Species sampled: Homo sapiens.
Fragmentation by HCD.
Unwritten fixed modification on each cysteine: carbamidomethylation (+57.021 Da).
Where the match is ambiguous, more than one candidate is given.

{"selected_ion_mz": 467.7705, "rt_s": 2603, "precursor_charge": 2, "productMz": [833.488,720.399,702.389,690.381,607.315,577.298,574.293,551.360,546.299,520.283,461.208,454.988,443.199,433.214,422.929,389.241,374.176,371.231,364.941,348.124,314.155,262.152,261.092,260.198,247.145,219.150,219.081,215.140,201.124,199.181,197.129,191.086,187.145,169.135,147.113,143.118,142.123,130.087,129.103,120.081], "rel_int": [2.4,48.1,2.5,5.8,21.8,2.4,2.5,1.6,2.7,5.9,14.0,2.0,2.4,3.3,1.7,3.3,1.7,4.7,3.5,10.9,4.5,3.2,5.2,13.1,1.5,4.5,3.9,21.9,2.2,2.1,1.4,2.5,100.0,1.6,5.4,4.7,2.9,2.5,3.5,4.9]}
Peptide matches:
1. TLLSMEIK [almost certain]
Mods: none
Calculated mass: 933.5205 Da
Precursor error: +6.4 ppm
Matched intensity: 84%
Bonds covered: 7 of 7
Precursor neutral mass: 933.526 Da
Fragment assignments:
129.103  y1-H2O
130.087  y1-NH3
147.113  y1
187.145  a2
191.086  SM-CO internal
197.129  b2-H2O
201.124  LS internal
215.140  b2
219.081  SM internal
260.198  y2
261.092  ME internal
348.124  SME internal
371.231  y3-H2O
374.176  MEI internal
389.241  y3
461.208  LSME internal
520.283  y4
546.299  b5
607.315  y5
702.389  y6-H2O
720.399  y6
833.488  y7